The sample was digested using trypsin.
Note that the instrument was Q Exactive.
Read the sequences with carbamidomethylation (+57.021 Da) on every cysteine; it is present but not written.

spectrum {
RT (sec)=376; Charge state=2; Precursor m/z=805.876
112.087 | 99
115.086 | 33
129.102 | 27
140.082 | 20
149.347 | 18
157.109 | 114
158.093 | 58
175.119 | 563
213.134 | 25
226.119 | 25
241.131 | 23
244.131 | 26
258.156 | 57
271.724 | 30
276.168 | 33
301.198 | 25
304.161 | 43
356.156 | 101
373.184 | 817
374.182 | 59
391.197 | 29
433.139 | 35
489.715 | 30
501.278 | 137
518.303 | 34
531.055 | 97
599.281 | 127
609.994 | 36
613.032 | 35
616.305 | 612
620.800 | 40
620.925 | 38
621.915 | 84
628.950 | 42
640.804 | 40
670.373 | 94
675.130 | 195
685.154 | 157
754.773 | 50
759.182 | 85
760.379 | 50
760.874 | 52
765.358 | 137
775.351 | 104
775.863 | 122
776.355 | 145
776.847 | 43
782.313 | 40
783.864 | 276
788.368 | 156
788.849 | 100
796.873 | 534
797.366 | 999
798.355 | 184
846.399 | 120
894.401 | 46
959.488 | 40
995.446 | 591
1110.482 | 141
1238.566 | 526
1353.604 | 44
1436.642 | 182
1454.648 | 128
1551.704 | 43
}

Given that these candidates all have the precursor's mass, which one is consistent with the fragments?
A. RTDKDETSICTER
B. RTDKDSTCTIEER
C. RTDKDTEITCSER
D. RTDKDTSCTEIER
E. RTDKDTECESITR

Select C (RTDKDTEITCSER). Match counts for b and y ions: 14 for A, 12 for B, 17 for C, 13 for D and 15 for E.

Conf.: very strong, 99%
Marked peaks: 112.09: R-17 immonium, 157.11: y1-18, 158.09: y1-17, 175.12: y1, 241.13: b2-17, 244.13: internal-DK, 258.16: b2, 304.16: y2, 356.16: b3-17, 373.18: b3, 374.18: y6-18(2+), 391.20: y3, 489.72: y8-17(2+), 501.28: b4, 599.28: b5-17, 616.31: b5, 765.36: y6, 796.87: prec-18(2+), 797.37: prec-17(2+), 846.40: b7, 894.40: y7, 959.49: b8, 995.45: y8, 1110.48: y9, 1238.57: y10, 1353.60: y11, 1436.64: b12, 1454.65: y12